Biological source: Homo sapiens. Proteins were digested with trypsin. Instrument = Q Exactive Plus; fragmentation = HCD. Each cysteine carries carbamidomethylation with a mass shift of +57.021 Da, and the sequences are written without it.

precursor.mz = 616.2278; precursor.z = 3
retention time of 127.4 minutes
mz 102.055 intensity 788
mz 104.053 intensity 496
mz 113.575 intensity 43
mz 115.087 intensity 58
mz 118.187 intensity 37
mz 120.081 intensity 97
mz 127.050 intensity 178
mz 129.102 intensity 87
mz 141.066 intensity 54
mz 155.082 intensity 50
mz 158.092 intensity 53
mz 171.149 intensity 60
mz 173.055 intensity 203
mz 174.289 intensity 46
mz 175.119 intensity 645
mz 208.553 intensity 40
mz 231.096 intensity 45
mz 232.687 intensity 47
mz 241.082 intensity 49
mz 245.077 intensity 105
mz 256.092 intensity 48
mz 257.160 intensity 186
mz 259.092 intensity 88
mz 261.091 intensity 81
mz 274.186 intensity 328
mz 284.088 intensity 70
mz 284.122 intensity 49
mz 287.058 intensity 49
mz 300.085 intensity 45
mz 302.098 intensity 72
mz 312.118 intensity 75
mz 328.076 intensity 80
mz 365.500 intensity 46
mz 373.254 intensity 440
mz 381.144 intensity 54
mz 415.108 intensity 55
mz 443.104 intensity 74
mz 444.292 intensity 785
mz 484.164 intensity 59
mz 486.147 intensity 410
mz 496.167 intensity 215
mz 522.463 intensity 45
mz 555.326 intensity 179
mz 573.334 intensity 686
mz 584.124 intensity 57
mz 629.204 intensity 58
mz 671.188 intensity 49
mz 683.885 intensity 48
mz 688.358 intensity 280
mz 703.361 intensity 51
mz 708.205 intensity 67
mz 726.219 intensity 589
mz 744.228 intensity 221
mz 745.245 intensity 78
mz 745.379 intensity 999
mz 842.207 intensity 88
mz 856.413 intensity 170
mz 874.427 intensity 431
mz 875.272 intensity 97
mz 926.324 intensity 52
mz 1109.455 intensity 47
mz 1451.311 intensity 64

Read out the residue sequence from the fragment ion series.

The precursor has m/z 616.2278 and charge 3+, which gives a neutral mass of 1845.662 Da.

y ions: C-terminus first, starting mass water plus a proton (19.018):
y1 175.119: +156.101 = R
y2 274.186: +99.067 = V
y3 373.254: +99.068 = V
y4 444.292: +71.038 = A
y5 573.334: +129.042 = E
y6 688.358: +115.024 = D
y7 745.379: +57.021 = G
y8 874.427: +129.048 = E
Difference between MH+ and the last y ion: 972.24 = a gap (residues unknown)

b ladder, starting at 1.007 for a proton, read from the N-terminus:
b2 259.092: +258.085 = a gap consistent with E + E
b ion 842.207: +583.115 = a gap (residues unknown)

Between the cleavages of b 842.207 and y 874.427, by the precursor mass: 131.04 = M

Sequence with mass gaps: [258.085][583.115]MEGDEAVVR.

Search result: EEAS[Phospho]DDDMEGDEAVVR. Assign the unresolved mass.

Gap 258.085 -> EE (258.085)
Gap 583.115 -> AS[Phospho]DDD (583.116)
Calculated mass 1845.661 Da; observed 1845.662 Da.

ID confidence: high, 99%
Ions assigned: a1 at 102.055, imm. M at 104.053, y1-NH3 at 158.092, internal-GD at 173.055, y1 at 175.119, a2 at 231.096, b2-H2O at 241.082, internal-DE at 245.077, y2-NH3 at 257.160, b2 at 259.092, internal-ME at 261.091, y2 at 274.186, internal-EGD-H2O at 284.088, internal-EGD at 302.098, b3-H2O at 312.118, y3 at 373.254, y4 at 444.292, y5-H2O at 555.326, y5 at 573.334, b6-H3PO4 at 629.204, y6 at 688.358, b7-H3PO4 at 744.228, y7 at 745.379, b7 at 842.207, y8-H2O at 856.413, y8 at 874.427, b8-H3PO4 at 875.272